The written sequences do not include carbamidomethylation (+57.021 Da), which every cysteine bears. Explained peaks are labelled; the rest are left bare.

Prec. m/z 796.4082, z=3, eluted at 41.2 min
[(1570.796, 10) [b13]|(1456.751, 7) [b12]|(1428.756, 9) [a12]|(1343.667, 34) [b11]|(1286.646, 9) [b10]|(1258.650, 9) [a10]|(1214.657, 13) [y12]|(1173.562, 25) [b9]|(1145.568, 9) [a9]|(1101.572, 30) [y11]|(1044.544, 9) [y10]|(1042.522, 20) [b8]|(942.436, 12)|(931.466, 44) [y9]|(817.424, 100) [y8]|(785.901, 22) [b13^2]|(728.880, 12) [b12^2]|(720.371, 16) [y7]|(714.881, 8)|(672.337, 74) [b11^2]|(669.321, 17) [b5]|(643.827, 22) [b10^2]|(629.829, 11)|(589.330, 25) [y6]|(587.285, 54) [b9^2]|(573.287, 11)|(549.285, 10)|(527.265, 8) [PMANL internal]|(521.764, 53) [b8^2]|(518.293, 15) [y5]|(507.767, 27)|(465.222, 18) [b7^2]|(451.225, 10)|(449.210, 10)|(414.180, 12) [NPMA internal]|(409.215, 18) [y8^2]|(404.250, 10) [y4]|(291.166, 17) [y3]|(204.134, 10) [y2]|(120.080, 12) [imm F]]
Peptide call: FNNHRPYLMLGINPMANLSGK [firm, 99%]
Modifications: none
Calculated monoisotopic mass: 2386.2038 Da
Explained intensity: 88%
Bond coverage: 14 of 20
Precursor neutral mass: 2386.203 Da

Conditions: Taxonomy: Prevotella intermedia ATCC 25611 = DSM 20706. Sample conditions: strain: ATCC 25611. The proteins underwent trypsin digestion. The instrument in this experiment was Orbitrap Fusion Lumos.